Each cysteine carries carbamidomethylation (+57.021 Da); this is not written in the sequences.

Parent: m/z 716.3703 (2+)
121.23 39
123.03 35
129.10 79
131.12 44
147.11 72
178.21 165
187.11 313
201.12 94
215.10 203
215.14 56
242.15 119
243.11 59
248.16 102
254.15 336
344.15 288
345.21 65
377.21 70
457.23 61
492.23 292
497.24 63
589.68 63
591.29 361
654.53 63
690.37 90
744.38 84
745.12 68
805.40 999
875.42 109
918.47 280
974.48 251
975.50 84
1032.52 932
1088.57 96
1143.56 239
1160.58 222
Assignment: ASLQNIDVVDETK
Probability: 99%
Chemical formula: C60H102N16O24 | Theoretical neutral mass: 1430.7253 Da | Matched intensity: 80% | Bonds covered: 10 of 12 | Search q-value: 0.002 | Source protein: FAST kinase domain-containing protein 4 (LOC113493386, A0A7E5VFX6) | Cleavage: one end was not made by the enzyme
Peak identities: 805.40 [y7], 1032.52 [y9], 591.29 [y5], 254.15 [b3-H2O], 187.11 [internal-DV-CO], 492.23 [y4], 344.15 [internal-VDE], 918.47 [y8], 1143.56 [y10-NH3], 1160.58 [y10], 215.10 [internal-DV], 242.15 [internal-LQ], 248.16 [y2], 201.12 [internal-SL], 690.37 [y6], 129.10 [y1-H2O], 147.11 [y1], 377.21 [y3], 497.24 [b5-NH3], 243.11 [internal-QN]

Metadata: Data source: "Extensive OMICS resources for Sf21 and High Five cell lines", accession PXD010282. Species in the dataset: Spodoptera frugiperda and Trichoplusia ni. The sample: strain: High Five; material: cells; extract: tryptic peptides, high pH reversed-phase prefractionated; method: MaxQuant Andromeda peak list, HCD FTMS. Protease: trypsin. Fragment peaks have been charge-reduced to 1+ wherever their charge could be determined.